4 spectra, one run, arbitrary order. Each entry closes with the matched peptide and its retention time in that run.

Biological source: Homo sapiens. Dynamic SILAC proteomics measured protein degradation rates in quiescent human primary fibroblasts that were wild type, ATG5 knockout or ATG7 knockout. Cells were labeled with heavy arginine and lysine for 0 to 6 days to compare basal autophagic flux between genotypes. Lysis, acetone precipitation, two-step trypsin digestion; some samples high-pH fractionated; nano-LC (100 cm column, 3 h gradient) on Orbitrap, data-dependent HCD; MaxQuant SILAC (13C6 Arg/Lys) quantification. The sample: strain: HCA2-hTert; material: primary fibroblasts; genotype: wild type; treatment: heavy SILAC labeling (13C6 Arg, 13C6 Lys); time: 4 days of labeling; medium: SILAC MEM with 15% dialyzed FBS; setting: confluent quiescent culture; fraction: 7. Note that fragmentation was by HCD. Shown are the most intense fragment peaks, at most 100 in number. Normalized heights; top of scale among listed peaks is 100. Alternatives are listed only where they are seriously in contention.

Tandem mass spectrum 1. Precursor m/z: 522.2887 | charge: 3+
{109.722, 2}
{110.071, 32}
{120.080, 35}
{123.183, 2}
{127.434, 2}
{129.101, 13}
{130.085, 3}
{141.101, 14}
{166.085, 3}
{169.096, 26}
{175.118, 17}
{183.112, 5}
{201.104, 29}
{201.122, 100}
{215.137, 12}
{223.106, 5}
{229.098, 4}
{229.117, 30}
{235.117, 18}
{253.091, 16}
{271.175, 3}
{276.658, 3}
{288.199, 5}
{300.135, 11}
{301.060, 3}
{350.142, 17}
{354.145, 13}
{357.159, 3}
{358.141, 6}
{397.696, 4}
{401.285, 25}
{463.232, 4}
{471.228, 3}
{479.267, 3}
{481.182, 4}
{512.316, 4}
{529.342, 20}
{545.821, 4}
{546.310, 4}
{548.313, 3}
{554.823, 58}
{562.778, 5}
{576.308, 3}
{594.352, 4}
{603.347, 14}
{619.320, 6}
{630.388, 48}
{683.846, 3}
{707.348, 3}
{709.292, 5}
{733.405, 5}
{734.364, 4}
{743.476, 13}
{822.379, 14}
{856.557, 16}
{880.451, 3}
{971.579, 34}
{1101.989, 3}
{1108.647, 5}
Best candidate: DLMPHDLITQLLR
Match probability: 99%
Ions assigned: 175.118 = y1, 288.199 = y2, 401.285 = y3, 529.342 = y4, 630.388 = y5, 743.476 = y6, 856.557 = y7, 971.579 = y8, 1108.647 = y9, 554.823 = y9(2+), 603.347 = y10(2+), 229.117 = b2, 709.292 = b6, 822.379 = b7, 271.175 = y2-17, 512.316 = y4-17, 545.821 = y9-18(2+), 546.310 = y9-17(2+), 594.352 = y10-18(2+), 201.122 = a2, 201.104 = int. MP-28, 215.137 = int. IT, 229.098 = int. MP, 235.117 = int. PH, 253.091 = int. HD, 350.142 = int. PHD, 481.182 = int. MPHD, 576.308 = int. PHDLI, 110.071 = imm H
Eluted at 74.3 min

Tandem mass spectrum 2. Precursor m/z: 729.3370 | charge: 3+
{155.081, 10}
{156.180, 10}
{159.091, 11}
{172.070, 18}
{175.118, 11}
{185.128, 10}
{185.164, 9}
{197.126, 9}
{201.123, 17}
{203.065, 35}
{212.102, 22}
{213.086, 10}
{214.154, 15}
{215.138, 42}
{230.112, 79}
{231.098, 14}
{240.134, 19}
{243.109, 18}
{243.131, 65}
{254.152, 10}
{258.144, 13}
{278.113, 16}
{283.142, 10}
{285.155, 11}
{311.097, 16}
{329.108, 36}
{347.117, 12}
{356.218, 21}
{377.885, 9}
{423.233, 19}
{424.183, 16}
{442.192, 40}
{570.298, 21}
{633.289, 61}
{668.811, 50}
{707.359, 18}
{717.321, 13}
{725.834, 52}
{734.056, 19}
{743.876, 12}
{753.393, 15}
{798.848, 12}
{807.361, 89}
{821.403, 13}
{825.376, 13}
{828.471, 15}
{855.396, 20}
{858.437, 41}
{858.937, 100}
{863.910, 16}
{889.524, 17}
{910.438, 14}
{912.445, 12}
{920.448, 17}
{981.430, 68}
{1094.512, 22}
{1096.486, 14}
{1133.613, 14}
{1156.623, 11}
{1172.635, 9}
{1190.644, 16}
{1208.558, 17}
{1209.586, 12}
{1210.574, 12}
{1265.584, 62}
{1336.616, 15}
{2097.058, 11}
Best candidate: SDGSLLYNAGNIC(+57.02)NHFFTR
Match probability: 90%
Ions assigned: 175.118 = y1, 423.233 = y3, 570.298 = y4, 707.359 = y5, 821.403 = y6, 981.430 = y7, 1094.512 = y8, 1208.558 = y9, 1265.584 = y10, 633.289 = y10(2+), 1336.616 = y11, 668.811 = y11(2+), 725.834 = y12(2+), 807.361 = y13(2+), 863.910 = y14(2+), 920.448 = y15(2+), 203.065 = b2, 347.117 = b4, 717.321 = y12-17(2+), 798.848 = y13-17(2+), 855.396 = y14-17(2+), 329.108 = b4-18, 442.192 = b5-18, 172.070 = int. GN, 201.123 = int. SL, 240.134 = int. GSL-18, 243.109 = int. NAG, 258.144 = int. GSL, 278.113 = int. YN, 285.155 = int. GNI
Eluted at 64.0 min

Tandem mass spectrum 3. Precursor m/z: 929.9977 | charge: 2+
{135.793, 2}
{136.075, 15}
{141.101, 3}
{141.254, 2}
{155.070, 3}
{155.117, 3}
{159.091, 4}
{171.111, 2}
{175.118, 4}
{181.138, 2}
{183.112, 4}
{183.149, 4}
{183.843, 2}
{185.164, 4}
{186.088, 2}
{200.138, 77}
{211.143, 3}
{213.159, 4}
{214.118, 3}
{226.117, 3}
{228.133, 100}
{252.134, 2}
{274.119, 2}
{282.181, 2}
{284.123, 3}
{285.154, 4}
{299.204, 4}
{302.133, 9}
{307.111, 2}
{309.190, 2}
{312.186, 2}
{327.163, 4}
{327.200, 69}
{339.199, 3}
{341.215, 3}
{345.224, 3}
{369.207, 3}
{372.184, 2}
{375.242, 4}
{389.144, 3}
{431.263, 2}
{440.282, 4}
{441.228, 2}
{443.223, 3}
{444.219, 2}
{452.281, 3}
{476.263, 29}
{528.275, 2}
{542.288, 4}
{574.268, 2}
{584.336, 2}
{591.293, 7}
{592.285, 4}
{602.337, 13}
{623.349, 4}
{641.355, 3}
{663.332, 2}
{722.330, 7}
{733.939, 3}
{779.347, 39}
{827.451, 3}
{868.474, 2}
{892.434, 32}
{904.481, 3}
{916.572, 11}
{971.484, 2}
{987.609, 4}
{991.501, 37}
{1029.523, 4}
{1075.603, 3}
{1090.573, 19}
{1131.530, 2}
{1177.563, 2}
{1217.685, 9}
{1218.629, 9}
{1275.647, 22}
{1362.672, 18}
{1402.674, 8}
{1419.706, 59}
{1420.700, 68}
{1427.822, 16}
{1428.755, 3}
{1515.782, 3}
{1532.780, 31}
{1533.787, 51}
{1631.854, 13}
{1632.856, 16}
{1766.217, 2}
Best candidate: NIVLGSGQVVLGMDMGLR
Match probability: 99%
Ions assigned: 175.118 = y1, 345.224 = y3, 476.263 = y4, 591.293 = y5, 722.330 = y6, 779.347 = y7, 892.434 = y8, 991.501 = y9, 1090.573 = y10, 1218.629 = y11, 1275.647 = y12, 1362.672 = y13, 1419.706 = y14, 1532.780 = y15, 1631.854 = y16, 228.133 = b2, 327.200 = b3, 440.282 = b4, 584.336 = b6, 641.355 = b7, 868.474 = b9, 574.268 = y5-17, 1402.674 = y14-17, 309.190 = b3-18, 623.349 = b7-18, 200.138 = a2, 299.204 = a3, 171.111 = int. LG, 185.164 = int. IV-28, 186.088 = int. GQ, 213.159 = int. IV, 285.154 = int. GQV, 372.184 = int. SGQV, 1420.700 = y14 13C, 1533.787 = y15 13C, 1632.856 = y16 13C
Eluted at 69.7 min

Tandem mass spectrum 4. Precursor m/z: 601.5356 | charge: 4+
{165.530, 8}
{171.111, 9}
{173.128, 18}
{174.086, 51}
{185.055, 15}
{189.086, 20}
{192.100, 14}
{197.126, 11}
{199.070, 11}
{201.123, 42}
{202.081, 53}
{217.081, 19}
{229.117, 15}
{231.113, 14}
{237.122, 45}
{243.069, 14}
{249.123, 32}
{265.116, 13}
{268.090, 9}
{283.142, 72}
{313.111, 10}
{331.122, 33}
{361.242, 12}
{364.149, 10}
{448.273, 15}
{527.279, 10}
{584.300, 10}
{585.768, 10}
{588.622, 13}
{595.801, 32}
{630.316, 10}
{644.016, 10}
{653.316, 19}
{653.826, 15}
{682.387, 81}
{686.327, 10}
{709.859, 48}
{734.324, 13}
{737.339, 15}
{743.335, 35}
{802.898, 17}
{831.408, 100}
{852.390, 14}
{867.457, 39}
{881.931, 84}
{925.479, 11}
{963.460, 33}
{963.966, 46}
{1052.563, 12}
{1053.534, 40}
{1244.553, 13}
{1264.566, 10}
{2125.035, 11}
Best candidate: NSEFYTGWLDHWGQPHSTIK
Match probability: 99%
Ions assigned: 361.242 = y3, 448.273 = y4, 682.387 = y6, 867.457 = y8, 1053.534 = y9, 527.279 = y9(2+), 595.801 = y10(2+), 653.316 = y11(2+), 709.859 = y12(2+), 802.898 = y13(2+), 831.408 = y14(2+), 881.931 = y15(2+), 963.460 = y16(2+), 202.081 = b2, 331.122 = b3, 185.055 = b2-17, 313.111 = b3-18, 174.086 = a2, 189.086 = int. ST, 199.070 = int. SE-18, 201.123 = int. LD-28, 217.081 = int. SE, 229.117 = int. LD, 237.122 = int. YT-28, 265.116 = int. YT, 364.149 = int. SEF, 963.966 = y16(2+) 13C
Eluted at 63.6 min